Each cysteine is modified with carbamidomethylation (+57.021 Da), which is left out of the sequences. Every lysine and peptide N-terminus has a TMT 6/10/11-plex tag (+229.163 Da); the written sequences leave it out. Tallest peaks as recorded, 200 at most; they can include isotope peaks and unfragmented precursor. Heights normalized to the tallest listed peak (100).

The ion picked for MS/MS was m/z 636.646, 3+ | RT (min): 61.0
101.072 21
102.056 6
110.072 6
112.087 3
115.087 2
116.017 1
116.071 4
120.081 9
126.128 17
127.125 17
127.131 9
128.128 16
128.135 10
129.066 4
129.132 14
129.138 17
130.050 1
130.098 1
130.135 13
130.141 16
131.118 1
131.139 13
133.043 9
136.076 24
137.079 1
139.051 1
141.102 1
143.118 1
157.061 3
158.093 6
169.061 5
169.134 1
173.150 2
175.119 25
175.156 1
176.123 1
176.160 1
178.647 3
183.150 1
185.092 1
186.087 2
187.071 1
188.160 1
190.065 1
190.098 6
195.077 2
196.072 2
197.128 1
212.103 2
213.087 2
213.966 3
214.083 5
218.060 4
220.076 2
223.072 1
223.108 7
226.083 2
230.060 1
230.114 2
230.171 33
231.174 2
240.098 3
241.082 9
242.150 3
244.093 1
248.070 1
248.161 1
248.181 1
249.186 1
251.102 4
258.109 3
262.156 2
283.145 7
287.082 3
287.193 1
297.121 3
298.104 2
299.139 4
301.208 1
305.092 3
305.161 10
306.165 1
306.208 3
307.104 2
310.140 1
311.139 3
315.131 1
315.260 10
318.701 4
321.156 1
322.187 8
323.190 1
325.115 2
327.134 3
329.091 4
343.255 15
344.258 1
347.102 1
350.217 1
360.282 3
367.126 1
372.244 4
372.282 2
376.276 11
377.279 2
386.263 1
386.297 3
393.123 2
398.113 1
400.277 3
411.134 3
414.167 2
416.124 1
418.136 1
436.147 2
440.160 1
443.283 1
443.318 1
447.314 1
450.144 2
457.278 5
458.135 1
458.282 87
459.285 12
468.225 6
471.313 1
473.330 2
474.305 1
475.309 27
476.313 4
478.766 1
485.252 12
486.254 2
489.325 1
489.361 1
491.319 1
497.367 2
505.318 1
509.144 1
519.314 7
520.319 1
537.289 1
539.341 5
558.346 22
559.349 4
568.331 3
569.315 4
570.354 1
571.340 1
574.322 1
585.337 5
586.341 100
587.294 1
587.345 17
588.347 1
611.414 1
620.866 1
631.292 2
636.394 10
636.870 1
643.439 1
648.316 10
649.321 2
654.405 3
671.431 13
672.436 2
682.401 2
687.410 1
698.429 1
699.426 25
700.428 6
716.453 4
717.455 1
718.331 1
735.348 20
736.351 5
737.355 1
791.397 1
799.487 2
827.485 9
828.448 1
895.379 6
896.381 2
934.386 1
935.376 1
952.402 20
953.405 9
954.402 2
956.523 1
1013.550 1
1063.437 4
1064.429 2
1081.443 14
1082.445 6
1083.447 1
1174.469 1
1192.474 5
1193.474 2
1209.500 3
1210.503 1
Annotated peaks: 175.119 (y1) | 322.187 (y2) | 485.252 (y3) | 648.316 (y4) | 735.348 (y5) | 895.379 (y6) | 952.402 (y7) | 1081.443 (y8) | 1209.500 (y9) | 343.255 (b1) | 458.282 (b2) | 586.341 (b3) | 699.426 (b4) | 827.485 (b5) | 956.523 (b6) | 1013.550 (b7) | 158.093 (y1-NH3) | 305.161 (y2-NH3) | 468.225 (y3-NH3) | 631.292 (y4-NH3) | 934.386 (y7-H2O) | 935.376 (y7-NH3) | 1063.437 (y8-H2O) | 1192.474 (y9-NH3) | 568.331 (b3-H2O) | 569.315 (b3-NH3) | 682.401 (b4-NH3) | 315.260 (a1) | 558.346 (a3) | 671.431 (a4) | 799.487 (a5) | 169.061 (internal-EG-H2O) | 187.071 (internal-EG) | 190.065 (internal-GC-CO) | 218.060 (internal-GC) | 220.076 (internal-CS-CO) | 223.108 (internal-SY-CO) | 230.060 (internal-CS-H2O) | 230.114 (internal-QE-CO) | 240.098 (internal-QE-H2O) | 242.150 (internal-QL) | 244.093 (internal-DQ) | 248.070 (internal-CS) | 251.102 (internal-SY) | 258.109 (internal-QE) | 283.145 (internal-YF-CO) | 287.082 (internal-GCS-H2O) | 297.121 (internal-QEG-H2O) | 299.139 (internal-YY-CO) | 305.092 (internal-GCS) | 311.139 (internal-YF) | 315.131 (internal-QEG) | 327.134 (internal-YY) | 329.091 (internal-EGC-H2O) | 347.102 (internal-EGC) | 393.123 (internal-CSY-H2O) | 411.134 (internal-CSY) | 414.167 (internal-SYY) | 101.072 (Imm-Q) | 102.056 (Imm-E) | 112.087 (Imm-R-NH3) | 120.081 (Imm-F) | 133.043 (Imm-C(cam)) | 136.076 (Imm-Y) | 230.171 (intact tag) | 126.128 (tag reporter) | 127.125 (tag reporter) | 127.131 (tag reporter) | 128.128 (tag reporter) | 128.135 (tag reporter) | 129.132 (tag reporter) | 129.138 (tag reporter) | 130.135 (tag reporter) | 130.141 (tag reporter) | 131.139 (tag reporter) | 137.079 (Imm-Y 13C) | 176.123 (y1 13C) | 231.174 (intact tag 13C) | 306.165 (y2-NH3 13C) | 323.190 (y2 13C) | 344.258 (b1 13C) | 459.285 (b2 13C) | 486.254 (y3 13C) | 559.349 (a3 13C) | 587.345 (b3 13C) | 588.347 (b3 13C2) | 649.321 (y4 13C) | 672.436 (a4 13C) | 700.428 (b4 13C) | 736.351 (y5 13C) | 737.355 (y5 13C2) | 896.381 (y6 13C) | 953.405 (y7 13C) | 954.402 (y7 13C2) | 1082.445 (y8 13C) | 1083.447 (y8 13C2) | 1193.474 (y9-NH3 13C) | 1210.503 (y9 13C)
Hits:
* IDQLQEGCSYYFR | very high, 98%
Modified residues: only the fixed ones
Chemical formula: C82[13C]4H127N20[15N]O26S
Calculated mass: 1906.9086 Da
Matched intensity: 78%
Bonds covered: 12 of 12
Precursor neutral mass: 1906.916 Da

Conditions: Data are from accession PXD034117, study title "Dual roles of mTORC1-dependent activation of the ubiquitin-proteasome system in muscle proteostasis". Sample from Mus musculus. The peptides come from proteins digested with trypsin. The mass spectrometer used for acquisition was Q Exactive HF.